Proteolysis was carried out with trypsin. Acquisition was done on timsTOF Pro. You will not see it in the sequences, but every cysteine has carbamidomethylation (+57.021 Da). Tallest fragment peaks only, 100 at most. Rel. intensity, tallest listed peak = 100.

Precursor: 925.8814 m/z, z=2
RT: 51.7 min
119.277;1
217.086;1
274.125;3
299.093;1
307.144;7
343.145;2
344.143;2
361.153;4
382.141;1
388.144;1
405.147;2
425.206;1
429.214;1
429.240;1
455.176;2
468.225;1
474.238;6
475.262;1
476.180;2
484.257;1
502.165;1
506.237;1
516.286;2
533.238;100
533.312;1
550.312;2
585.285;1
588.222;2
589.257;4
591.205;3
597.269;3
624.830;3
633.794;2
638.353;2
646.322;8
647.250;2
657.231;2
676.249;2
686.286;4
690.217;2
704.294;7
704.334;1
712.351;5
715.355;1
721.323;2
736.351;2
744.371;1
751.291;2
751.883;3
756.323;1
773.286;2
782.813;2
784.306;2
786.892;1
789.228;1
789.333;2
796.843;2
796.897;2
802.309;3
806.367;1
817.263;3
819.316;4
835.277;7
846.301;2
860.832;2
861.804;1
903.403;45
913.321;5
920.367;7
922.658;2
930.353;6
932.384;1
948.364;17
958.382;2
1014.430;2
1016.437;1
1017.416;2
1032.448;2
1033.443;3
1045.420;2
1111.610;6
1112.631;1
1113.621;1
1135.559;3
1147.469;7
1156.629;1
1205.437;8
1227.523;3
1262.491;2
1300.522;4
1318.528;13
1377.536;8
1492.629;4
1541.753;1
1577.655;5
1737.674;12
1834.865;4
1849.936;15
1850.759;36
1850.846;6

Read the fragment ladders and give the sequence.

Precursor neutral mass is 1849.748 Da (m/z 925.8814, charge state 2+).

y series | from C-terminus | start H2O + H+ (19.018):
y2 307.144: +288.126 = a gap, perhaps C(+57.02) + K
y4 533.238: +226.094 = a gap, perhaps E + P
y5 646.322: +113.084 = L/I
y6 806.367: +160.045 = C(+57.02)
y7 903.403: +97.036 = P
y8 1032.448: +129.045 = E
y9 1147.469: +115.021 = D
y10 1262.491: +115.022 = D
y11 1377.536: +115.045 = D
y13 1577.655: +200.119 = a gap, perhaps L/I + S, or T + V
y14 1737.674: +160.019 = C(+57.02)
Taking the last y ion from MH+ leaves 113.08 = L/I

b-ion ladder, read starting at the N-terminus, from a single proton (1.007):
b2 274.125: +273.118 = a gap, perhaps C(+57.02) + L/I, or S + W
b3 361.153: +87.028 = S
b4 474.238: +113.085 = L/I
b5 589.257: +115.019 = D
b6 704.294: +115.037 = D
b7 819.316: +115.022 = D
b8 948.364: +129.048 = E
b9 1045.420: +97.056 = P
b10 1205.437: +160.017 = C(+57.02)
b11 1318.528: +113.091 = L/I

Together the steps give LCSLDDDEPCL[226.094 Da][288.126 Da], with each open stretch written as its mass. Mass does not tell L from I, so L stands for either.

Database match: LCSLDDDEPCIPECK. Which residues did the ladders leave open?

The gap of 226.094 is PE, calculated 226.095.
The gap of 288.126 is C(+57.02)K, calculated 288.126.
Its calculated mass is 1849.753 Da, and the precursor gives 1849.748.

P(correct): 99%
Peak labels: 274.125 [b2], 307.144 [y2], 343.145 [b3-18], 344.143 [int(LDD)], 361.153 [b3], 468.225 [int(PCIP)], 474.238 [b4], 476.180 [int(CSLD)], 533.238 [y4], 589.257 [b5], 597.269 [int(PCIPE)], 646.322 [y5], 686.286 [b6-18], 704.294 [b6], 789.333 [y13^2+], 806.367 [y6], 819.316 [b7], 860.832 [y14-17^2+], 903.403 [y7], 920.367 [a8], 930.353 [b8-18], 948.364 [b8], 1014.430 [y8-18], 1017.416 [a9], 1032.448 [y8], 1045.420 [b9], 1147.469 [y9], 1205.437 [b10], 1262.491 [y10], 1300.522 [b11-18], 1318.528 [b11], 1377.536 [y11], 1577.655 [y13], 1737.674 [y14], 1850.759 [p]